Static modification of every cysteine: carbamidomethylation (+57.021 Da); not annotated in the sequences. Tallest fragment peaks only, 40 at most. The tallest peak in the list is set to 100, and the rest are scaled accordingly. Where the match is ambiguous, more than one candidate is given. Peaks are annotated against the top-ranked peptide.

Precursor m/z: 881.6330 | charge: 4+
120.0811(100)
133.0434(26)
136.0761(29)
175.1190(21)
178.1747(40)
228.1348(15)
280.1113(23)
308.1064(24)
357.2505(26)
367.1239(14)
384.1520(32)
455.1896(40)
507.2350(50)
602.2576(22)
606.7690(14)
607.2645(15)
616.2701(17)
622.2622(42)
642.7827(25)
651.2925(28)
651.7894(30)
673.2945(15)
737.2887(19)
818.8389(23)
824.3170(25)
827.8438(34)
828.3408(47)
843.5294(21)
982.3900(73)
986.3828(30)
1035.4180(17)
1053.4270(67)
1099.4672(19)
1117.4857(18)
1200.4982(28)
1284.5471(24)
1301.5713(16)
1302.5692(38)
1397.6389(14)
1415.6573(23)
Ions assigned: y1 = 175.12; y4 = 507.24; y5 = 622.26; y6 = 737.29; y7 = 824.32; y9 = 982.39; y10 = 1053.43; y11 = 1200.50; y16++ = 827.84; b6 = 673.29; b10 = 1117.49; b11++ = 616.27; b12 = 1302.57; b12++ = 651.79; b13 = 1415.66; y10-H2O = 1035.42; y16-H2O++ = 818.84; b9-H2O = 986.38; b10-H2O = 1099.47; b11-H2O++ = 607.26; b12-H2O = 1284.55; b12-H2O++ = 642.78; b13-H2O = 1397.64; int. IN = 228.13; int. CF-CO = 280.11; int. CF = 308.11; int. PN(+0.98)GN = 384.15; int. PN(+0.98)GNA = 455.19; int. PN(+0.98)GNAF = 602.26; imm(F) = 120.08; imm(C(cam)) = 133.04; y16++ isotope = 828.34
Peptide call: Q(+0.98)TFTGHESDINAICFFPN(+0.98)GNAFATGSDDATCR
Confidence: leaning, 65%
Not ruled out: Q(+0.98)TFTGHESDINAICFFPNGN(+0.98)AFATGSDDATCR (doubtful, 10%); Q(+0.98)TFTGHESDINAICFFPNGNAFATGSDDATCR via the M+1 peak (doubtful, 5%)

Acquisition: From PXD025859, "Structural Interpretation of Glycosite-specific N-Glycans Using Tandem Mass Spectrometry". The study develops StrucGP, an algorithm for interpreting site-specific N-glycan structures on intact glycopeptides from tandem mass spectra. Intact glycopeptides from mouse brain, Drosophila cells and a mixture of four standard glycoproteins were analysed, using different combinations of desalting and enrichment columns and exoglycosidase digestions (sialidase, fucosidase, hexosaminidase, galactosidase) to validate the structure assignments. Cleaved with trypsin. Measured on Orbitrap Fusion Lumos (HCD).